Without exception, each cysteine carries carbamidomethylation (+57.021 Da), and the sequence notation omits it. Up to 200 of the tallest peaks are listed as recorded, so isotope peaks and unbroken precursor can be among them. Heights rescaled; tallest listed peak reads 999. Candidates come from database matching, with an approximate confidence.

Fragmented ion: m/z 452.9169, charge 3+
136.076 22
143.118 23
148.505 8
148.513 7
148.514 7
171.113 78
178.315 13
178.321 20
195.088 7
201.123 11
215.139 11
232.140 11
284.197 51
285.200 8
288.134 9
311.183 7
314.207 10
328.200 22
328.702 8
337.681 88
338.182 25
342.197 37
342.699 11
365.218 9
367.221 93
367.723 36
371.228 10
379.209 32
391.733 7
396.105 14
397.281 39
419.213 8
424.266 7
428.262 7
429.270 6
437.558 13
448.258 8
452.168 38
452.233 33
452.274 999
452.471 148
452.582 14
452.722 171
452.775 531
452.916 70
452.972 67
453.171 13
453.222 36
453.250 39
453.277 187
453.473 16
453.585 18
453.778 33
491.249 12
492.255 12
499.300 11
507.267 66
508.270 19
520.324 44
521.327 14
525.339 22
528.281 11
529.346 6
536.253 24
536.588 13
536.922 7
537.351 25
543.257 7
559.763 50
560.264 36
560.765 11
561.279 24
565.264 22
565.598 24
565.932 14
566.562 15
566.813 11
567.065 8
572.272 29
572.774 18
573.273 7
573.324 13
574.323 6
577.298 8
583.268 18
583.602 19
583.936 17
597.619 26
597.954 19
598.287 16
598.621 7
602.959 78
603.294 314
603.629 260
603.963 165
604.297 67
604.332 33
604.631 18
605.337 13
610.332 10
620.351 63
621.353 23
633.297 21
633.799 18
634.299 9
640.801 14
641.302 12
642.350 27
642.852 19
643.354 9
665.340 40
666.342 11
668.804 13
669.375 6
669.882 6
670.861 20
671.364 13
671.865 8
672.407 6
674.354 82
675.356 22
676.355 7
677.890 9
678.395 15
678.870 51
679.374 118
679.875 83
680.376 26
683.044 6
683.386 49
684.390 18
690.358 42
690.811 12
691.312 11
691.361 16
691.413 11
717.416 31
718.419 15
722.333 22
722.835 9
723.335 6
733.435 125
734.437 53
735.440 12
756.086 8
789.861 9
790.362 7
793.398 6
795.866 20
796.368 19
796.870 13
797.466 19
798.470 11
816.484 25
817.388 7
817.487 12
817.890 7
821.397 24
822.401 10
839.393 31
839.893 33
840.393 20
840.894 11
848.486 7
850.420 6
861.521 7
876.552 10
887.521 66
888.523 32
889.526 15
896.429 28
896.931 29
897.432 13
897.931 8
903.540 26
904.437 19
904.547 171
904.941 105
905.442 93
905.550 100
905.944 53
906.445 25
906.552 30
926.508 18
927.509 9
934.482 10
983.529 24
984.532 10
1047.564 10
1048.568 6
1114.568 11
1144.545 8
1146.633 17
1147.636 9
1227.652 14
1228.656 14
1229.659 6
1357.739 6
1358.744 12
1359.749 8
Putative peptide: GHVLLYPEGMIK - 0.99
PTMs: none
Monoisotopic mass: 1355.7271 Da
Mass error: +1.3 ppm
Matched intensity: 12%
Cleavages seen: 11 of 11
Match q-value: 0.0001
Observed mass: 1355.729 Da
Order not shown by the fragments: none
Peak assignments: 448.258 y4 | 577.298 y5 +E | 674.354 y6 +P | 337.681 y6^2 | 419.213 y7^2 +Y | 561.279 z5 | 821.397 z7 +YP | 934.482 z8 +L | 1047.564 z9 +L | 1146.633 z10 +V | 642.350 z11^2 +H | 195.088 b2 +GH | 520.324 b5 +VLL | 683.386 b6 +Y | 342.197 b6^2 | 311.183 c3 +GHV | 424.266 c4 +L | 537.351 c5 +L | 797.466 c7 +YP | 926.508 c8 +E | 983.529 c9 +G | 1114.568 c10 +M | 1227.652 c11 +I | 822.401 z7+H | 1048.568 z9+H | 1147.636 z10+H | 452.916 p^3 | 678.870 p^2 | 136.076 imm Y | 338.182 y6^2+i | 342.699 b6^2+i | 521.327 b5+i | 642.852 z11^2+i | 643.354 z11^2+2i | 675.356 y6+i | 676.355 y6+2i | 684.390 b6+i | 798.470 c7+i | 927.509 c8+i | 984.532 c9+i | 1228.656 c11+i | 1229.659 c11+2i
Likely co-fragmented peptide: AVLLQFGR [z=2] - 171.113 b2 | 232.140 y2 | 284.197 b3 | 379.209 y3 | 397.281 b4 | 507.267 y4 | 525.339 b5 | 620.351 y5 | 672.407 b6 | 733.435 y6

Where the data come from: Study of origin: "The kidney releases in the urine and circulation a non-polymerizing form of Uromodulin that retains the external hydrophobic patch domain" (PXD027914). Conditions of this sample: organism: Homo sapiens; method: Orbitrap Fusion Lumos, trypsin digest, EThcD. Proteins were cut into peptides with trypsin. Tandem mass spectra were obtained by EThcD.